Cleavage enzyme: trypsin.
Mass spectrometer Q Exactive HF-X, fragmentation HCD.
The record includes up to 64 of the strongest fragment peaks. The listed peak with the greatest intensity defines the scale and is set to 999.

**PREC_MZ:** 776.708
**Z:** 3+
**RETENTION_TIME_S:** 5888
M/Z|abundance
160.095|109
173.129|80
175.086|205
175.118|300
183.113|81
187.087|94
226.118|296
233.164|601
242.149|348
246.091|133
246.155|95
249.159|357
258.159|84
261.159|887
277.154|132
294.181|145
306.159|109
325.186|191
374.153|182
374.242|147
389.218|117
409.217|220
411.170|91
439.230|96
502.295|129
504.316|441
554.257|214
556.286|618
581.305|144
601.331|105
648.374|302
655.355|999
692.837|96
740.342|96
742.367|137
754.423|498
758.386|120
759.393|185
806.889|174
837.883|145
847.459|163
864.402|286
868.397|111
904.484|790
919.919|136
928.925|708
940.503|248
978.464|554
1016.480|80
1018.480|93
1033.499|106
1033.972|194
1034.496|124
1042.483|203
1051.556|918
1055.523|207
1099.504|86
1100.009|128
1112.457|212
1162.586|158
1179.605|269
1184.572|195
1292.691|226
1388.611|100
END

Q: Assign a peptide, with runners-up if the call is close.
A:
1. YLPQVNDWQEDWVVFYAR (99%)

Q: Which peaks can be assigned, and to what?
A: 655.355 is y5; 556.286 is y4; 754.423 is y6; 249.159 is a2; 175.118 is y1; 940.503 is y7; 409.217 is y3; 554.257 is internal PQVND; 1055.523 is y8; 1184.572 is y9; 325.186 is internal PQV; 277.154 is b2; 601.331 is b5; 1388.611 is b11; 439.230 is internal PQVN; 246.155 is y2; 1016.480 is b8

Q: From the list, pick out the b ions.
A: b2, b5, b8 and b11.

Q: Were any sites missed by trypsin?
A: None were missed.

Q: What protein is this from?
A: Ketosamine-3-kinase (FN3KRP, Q9HA64), residues 153 to 170.